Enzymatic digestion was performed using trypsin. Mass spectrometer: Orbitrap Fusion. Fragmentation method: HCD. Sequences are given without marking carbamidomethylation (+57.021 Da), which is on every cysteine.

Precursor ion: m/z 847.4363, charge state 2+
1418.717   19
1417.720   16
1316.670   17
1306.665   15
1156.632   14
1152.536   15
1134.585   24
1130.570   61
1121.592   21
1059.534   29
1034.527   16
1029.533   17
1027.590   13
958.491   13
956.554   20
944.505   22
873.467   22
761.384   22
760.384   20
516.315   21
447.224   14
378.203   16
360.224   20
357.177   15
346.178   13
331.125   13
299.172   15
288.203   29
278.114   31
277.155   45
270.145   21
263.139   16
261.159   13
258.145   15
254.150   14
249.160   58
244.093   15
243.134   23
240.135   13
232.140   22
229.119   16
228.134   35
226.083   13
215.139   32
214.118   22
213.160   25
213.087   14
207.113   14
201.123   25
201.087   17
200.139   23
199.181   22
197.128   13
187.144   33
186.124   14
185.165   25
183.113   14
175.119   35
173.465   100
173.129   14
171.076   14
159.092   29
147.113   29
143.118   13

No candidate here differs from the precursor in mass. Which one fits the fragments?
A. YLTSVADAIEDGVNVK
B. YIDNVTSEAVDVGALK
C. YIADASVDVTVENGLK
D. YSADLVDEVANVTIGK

Answer A: YLTSVADAIEDGVNVK.

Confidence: secure
Fragment ions: y1 147.11, y3 360.22, y5 516.32, y7 760.38, y8 873.47, y9 944.51, y10 1059.53, y11 1130.57, y13 1316.67, y14 1417.72, b2 277.16, b3 378.20, b4-H2O 447.22, a2 249.16, int. SVA-H2O 240.14, int. SVA 258.15, int. VADA 357.18, y14 M+1 1418.72